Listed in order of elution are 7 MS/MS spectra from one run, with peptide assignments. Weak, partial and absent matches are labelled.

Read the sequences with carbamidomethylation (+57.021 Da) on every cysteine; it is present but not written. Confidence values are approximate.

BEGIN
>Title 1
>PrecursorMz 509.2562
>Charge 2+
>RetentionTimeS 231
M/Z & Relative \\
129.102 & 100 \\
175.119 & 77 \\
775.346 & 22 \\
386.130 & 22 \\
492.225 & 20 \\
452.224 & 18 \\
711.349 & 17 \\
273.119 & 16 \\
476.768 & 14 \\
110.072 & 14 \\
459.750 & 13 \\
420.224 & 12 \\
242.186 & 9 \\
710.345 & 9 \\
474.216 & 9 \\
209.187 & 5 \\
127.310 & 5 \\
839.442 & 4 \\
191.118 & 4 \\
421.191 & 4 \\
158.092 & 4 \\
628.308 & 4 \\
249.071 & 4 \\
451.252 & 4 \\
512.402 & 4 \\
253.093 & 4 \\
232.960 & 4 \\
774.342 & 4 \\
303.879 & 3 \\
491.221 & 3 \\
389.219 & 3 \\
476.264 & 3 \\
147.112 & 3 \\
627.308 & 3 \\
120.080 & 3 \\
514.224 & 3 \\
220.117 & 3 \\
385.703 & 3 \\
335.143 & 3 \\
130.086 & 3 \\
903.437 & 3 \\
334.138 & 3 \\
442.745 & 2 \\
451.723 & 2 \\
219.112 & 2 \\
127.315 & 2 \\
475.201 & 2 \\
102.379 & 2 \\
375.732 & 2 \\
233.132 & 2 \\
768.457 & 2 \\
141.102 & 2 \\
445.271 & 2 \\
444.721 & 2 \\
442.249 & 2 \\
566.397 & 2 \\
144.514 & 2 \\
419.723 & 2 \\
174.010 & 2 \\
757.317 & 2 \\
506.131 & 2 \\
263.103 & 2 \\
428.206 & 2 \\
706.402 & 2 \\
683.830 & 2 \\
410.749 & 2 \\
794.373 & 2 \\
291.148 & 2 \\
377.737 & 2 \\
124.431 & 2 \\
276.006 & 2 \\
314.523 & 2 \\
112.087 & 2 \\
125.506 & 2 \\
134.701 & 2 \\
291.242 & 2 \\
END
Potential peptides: unassigned
Some peaks fit a peptide that may have been co-isolated: IKM(ox)LKHDD (2+, m/z 508.27): b2 242.19, y2 249.07, y3 386.13, b3 389.22, y4 514.22, y5 627.31, y6 774.34

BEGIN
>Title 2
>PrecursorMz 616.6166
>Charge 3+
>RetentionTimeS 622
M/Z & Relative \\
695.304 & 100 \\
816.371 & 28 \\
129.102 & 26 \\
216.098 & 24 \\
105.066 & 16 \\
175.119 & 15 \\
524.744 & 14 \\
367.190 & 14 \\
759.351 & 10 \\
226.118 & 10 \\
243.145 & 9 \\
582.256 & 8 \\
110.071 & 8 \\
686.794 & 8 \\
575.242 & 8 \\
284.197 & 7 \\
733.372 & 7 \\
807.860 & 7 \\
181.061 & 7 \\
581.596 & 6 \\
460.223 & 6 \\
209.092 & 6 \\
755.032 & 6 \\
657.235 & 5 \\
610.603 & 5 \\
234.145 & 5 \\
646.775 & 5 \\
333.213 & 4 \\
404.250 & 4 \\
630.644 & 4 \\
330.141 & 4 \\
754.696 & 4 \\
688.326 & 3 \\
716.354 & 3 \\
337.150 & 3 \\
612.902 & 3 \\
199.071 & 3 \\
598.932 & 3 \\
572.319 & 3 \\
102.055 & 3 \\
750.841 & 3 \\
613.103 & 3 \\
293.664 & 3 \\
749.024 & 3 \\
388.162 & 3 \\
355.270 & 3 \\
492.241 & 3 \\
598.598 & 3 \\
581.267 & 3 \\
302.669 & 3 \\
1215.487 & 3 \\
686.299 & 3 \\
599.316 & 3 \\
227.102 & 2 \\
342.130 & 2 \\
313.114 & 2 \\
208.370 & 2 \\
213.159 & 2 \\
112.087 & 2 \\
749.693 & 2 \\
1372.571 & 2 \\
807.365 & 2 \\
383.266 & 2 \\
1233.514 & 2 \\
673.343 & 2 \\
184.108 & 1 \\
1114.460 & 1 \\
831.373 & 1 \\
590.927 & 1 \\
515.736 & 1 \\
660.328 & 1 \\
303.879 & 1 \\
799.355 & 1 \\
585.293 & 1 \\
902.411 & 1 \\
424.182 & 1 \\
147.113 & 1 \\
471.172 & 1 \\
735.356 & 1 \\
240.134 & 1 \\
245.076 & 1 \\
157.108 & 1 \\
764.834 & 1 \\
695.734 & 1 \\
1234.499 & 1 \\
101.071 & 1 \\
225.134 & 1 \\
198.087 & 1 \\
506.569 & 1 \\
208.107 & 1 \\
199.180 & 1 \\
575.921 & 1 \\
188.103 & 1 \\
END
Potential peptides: no confident match

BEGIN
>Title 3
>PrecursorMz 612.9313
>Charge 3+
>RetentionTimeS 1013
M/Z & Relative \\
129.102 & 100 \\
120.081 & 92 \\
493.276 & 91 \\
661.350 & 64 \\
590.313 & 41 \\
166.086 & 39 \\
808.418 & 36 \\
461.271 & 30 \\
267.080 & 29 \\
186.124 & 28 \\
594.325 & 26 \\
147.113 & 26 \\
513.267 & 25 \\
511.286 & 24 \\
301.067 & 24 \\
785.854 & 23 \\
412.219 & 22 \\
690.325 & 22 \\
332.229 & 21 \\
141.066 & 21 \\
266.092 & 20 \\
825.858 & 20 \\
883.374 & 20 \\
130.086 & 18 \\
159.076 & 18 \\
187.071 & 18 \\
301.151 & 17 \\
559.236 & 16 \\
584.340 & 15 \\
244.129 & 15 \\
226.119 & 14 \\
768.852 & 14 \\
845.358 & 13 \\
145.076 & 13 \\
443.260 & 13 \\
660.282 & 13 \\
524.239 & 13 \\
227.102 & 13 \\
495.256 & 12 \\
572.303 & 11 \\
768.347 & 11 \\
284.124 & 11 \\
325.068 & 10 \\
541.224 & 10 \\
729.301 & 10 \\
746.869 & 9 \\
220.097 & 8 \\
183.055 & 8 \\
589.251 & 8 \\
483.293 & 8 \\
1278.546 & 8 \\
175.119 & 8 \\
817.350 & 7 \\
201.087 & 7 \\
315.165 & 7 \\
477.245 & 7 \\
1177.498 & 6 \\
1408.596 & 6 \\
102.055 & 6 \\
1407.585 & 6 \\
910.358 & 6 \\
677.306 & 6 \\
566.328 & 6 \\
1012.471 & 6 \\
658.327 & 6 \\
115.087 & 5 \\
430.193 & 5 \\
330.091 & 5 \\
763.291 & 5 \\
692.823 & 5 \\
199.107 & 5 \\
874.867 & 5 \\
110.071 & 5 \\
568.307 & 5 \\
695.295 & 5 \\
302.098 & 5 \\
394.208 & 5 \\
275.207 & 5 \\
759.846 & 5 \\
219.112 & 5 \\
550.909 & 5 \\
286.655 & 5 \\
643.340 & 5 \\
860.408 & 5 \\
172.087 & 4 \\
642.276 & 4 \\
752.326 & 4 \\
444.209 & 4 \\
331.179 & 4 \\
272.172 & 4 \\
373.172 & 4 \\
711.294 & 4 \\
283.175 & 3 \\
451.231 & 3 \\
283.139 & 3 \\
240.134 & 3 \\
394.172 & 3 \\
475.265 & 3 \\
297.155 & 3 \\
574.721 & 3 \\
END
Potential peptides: unidentified

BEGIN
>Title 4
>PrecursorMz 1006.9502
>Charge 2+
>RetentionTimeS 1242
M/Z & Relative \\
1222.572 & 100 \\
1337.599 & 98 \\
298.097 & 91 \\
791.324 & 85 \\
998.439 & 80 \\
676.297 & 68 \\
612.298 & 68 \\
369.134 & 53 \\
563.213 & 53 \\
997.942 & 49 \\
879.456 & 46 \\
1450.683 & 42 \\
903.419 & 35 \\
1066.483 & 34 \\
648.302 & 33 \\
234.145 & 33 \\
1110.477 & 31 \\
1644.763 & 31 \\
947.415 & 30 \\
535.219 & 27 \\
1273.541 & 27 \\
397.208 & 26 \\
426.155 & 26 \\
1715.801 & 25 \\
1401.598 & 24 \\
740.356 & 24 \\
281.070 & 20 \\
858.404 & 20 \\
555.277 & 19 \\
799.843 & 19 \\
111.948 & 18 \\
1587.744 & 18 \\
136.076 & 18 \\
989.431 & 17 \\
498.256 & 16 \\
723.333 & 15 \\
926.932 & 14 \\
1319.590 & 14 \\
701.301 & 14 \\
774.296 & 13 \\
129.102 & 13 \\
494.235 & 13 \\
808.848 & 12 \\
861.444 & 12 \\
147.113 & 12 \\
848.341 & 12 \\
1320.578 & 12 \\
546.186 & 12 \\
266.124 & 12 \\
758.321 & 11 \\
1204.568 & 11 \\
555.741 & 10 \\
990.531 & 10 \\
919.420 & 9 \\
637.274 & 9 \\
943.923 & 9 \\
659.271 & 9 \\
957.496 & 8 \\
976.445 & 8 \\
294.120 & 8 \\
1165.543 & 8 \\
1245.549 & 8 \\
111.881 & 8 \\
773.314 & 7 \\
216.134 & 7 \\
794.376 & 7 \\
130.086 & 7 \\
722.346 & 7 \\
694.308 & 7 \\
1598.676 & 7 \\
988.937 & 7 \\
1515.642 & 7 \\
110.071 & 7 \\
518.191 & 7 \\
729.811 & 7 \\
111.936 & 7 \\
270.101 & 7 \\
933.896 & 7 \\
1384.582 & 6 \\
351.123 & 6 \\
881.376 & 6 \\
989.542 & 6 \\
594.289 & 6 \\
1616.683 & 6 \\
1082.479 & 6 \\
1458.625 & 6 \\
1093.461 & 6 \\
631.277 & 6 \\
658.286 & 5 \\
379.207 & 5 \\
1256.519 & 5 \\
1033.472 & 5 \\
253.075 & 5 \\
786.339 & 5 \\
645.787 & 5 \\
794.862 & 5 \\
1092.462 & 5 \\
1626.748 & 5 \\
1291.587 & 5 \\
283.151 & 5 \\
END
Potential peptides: unidentified

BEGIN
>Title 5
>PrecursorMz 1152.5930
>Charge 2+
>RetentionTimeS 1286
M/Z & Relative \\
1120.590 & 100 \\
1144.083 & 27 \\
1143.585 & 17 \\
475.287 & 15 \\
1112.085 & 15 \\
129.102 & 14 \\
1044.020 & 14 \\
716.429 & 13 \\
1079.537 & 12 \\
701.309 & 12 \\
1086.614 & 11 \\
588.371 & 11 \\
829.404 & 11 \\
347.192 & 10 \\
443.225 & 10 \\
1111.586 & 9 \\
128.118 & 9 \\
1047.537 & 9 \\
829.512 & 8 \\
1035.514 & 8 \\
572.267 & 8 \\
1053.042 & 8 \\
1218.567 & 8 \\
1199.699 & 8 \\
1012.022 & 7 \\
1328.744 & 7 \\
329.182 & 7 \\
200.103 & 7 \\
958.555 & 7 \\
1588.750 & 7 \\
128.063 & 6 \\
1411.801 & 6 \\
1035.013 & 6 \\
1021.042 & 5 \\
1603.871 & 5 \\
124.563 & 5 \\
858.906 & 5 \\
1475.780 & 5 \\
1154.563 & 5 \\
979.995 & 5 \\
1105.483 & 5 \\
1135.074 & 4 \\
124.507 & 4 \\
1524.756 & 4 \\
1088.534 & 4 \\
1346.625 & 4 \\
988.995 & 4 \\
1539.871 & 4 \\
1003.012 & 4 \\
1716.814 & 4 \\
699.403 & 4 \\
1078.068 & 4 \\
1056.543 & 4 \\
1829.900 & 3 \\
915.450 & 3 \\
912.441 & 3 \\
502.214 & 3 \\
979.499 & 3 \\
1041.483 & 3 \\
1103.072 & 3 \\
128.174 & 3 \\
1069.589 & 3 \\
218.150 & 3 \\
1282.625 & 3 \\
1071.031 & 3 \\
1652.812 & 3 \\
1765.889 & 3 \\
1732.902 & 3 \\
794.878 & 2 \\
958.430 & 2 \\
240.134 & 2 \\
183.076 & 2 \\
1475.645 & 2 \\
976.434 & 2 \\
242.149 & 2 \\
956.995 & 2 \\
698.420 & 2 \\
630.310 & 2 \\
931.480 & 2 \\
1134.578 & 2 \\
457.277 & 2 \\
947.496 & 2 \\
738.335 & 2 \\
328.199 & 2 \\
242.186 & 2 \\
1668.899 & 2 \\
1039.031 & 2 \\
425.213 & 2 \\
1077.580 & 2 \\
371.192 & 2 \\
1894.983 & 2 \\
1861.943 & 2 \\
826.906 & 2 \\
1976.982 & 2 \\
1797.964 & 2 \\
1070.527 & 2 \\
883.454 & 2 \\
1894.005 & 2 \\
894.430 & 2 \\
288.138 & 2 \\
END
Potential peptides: not identified

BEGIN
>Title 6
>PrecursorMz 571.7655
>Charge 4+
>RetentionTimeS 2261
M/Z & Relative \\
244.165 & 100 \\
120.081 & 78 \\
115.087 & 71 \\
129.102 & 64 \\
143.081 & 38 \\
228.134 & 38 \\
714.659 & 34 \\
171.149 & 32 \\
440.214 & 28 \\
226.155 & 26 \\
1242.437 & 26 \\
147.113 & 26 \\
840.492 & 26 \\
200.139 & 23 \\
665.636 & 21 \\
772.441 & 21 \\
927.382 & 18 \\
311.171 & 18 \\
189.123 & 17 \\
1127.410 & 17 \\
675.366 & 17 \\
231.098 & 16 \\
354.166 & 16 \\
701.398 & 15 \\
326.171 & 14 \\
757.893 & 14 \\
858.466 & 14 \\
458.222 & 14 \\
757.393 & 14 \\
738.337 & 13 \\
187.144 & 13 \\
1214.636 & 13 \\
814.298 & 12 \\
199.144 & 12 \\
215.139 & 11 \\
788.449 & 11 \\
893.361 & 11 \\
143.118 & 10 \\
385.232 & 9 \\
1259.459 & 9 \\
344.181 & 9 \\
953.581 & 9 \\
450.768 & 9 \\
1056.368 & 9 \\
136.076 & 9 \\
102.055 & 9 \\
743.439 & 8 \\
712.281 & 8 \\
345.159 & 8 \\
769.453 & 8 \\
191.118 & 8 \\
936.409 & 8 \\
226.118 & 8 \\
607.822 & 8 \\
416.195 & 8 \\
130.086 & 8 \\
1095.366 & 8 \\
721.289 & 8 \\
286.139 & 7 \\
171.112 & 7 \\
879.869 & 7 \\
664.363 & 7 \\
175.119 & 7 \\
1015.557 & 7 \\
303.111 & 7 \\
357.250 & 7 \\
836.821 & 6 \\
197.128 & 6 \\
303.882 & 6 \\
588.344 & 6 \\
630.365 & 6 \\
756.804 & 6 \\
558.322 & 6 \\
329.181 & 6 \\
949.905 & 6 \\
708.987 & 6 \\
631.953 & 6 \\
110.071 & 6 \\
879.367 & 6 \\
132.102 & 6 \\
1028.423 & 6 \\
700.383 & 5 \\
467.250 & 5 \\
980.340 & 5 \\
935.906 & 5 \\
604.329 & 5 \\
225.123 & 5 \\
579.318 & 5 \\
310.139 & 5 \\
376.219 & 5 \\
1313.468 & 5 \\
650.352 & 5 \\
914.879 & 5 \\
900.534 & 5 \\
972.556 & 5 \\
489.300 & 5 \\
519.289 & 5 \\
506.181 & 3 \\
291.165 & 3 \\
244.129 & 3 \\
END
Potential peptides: not identified

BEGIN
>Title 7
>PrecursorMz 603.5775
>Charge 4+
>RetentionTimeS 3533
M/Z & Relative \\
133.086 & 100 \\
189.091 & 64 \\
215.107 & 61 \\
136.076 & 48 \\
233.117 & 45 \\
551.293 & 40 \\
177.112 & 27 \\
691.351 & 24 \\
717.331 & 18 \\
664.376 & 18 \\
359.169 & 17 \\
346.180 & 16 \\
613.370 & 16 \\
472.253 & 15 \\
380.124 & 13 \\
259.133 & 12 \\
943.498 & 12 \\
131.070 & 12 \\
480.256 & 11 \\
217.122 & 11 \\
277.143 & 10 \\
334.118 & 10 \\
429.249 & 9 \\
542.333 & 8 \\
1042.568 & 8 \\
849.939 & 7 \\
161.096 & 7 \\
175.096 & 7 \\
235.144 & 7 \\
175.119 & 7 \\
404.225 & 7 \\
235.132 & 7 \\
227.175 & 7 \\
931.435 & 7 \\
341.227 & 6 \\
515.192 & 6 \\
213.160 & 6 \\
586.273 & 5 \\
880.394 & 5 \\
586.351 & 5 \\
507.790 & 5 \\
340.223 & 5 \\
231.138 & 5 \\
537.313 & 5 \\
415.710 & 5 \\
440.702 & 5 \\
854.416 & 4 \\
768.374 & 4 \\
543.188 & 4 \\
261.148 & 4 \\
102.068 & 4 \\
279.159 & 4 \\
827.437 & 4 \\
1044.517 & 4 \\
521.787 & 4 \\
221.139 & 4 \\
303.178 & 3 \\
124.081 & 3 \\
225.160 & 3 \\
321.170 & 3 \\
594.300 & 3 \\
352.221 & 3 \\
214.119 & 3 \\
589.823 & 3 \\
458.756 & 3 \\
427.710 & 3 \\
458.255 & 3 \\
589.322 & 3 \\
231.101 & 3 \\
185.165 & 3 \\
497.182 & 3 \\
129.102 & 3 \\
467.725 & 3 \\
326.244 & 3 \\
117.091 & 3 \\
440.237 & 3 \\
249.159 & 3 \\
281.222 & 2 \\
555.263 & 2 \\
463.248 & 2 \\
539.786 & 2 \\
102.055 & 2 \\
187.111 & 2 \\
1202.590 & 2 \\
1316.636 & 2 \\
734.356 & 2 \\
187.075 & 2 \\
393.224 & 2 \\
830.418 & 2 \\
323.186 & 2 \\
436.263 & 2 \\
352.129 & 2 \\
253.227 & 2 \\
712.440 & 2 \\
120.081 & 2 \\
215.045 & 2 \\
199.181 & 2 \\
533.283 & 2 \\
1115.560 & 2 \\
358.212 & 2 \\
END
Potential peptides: not identified

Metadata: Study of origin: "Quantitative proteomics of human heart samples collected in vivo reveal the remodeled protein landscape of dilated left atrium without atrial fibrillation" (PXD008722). Sampled organism(s): Homo sapiens. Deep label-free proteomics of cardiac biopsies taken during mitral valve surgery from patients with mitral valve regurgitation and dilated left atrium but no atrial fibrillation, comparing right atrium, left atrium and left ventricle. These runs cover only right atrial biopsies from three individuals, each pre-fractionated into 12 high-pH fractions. Experimental condition: material: right atrium biopsy; clinical group: mitral valve regurgitation; fraction: 7. Proteolysis: trypsin. The spectra come from Q Exactive, and fragmentation was by HCD.